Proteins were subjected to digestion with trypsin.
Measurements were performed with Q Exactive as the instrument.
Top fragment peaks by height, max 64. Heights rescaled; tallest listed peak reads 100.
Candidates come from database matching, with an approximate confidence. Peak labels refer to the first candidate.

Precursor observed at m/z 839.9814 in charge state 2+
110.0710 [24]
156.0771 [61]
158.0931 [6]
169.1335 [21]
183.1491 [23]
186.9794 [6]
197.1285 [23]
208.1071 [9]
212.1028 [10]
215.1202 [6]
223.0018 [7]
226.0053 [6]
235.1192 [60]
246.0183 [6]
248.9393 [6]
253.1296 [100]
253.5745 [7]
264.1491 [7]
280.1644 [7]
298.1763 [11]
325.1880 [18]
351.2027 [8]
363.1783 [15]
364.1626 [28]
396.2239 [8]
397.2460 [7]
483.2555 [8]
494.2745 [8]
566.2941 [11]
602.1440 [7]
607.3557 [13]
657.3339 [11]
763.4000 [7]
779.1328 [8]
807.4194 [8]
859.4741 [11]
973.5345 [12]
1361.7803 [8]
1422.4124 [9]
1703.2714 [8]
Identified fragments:
- y1, 156.0771
- y2, 253.1296
- y4, 494.2745
- y5, 607.3557
- b2, 197.1285
- b4, 397.2460
- y2-H2O, 235.1192
- y3-H2O, 363.1783
- y3-NH3, 364.1626
- a2, 169.1335
- int. PLS-H2O, 280.1644
- int. PLS, 298.1763
- int. PLSAN, 483.2555
- immonium H, 110.0710
Ranking:
  VPLSANTYLLLIQPH: probable, 90%
Mods: none; Calculated monoisotopic mass: 1677.9454 Da; Matched intensity: 62%; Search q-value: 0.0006; Precursor neutral mass: 1677.948 Da